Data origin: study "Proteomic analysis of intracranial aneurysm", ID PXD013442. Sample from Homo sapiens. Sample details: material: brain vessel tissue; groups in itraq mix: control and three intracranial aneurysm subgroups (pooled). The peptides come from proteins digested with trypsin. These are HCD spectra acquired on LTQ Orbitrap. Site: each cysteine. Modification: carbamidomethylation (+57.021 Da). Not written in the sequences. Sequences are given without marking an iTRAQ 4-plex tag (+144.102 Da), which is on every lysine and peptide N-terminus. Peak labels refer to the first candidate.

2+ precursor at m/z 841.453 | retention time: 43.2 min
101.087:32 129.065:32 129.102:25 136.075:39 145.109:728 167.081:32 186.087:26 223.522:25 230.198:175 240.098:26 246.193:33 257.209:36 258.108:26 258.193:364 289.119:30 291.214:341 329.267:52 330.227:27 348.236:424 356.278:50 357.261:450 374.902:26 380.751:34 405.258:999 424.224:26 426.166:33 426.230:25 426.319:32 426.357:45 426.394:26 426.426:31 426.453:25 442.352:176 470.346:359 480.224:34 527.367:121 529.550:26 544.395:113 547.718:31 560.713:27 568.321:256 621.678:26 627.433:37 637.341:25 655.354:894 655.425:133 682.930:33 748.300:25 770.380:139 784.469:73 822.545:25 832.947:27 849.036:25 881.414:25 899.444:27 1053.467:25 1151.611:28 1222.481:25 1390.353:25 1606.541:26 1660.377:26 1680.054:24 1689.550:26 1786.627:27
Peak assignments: 136.075 [imm. Y] | 145.109 [whole tag] | 186.087 [int GQ] | 230.198 [a1] | 240.098 [int QE-18] | 258.108 [int QE] | 258.193 [b1] | 291.214 [y1] | 329.267 [a2] | 330.227 [y2-18] | 348.236 [y2] | 357.261 [b2] | 405.258 [y3] | 442.352 [a3] | 470.346 [b3] | 527.367 [b4] | 568.321 [y4] | 627.433 [a5] | 637.341 [y5-18] | 655.354 [y5] | 655.425 [b5] | 770.380 [y6] | 784.469 [b6] | 832.947 [precursor-17^2] | 881.414 [y7-17]
Candidate: IVLGQEQDSYGGK 99%
Modified residues: only the fixed ones | Intensity explained: 83% | Backbone bonds with an ion: 12 of 12 | Protein: Serum amyloid P-component (APCS, P02743) | Position in protein: 150-162 | Taxon: Homo sapiens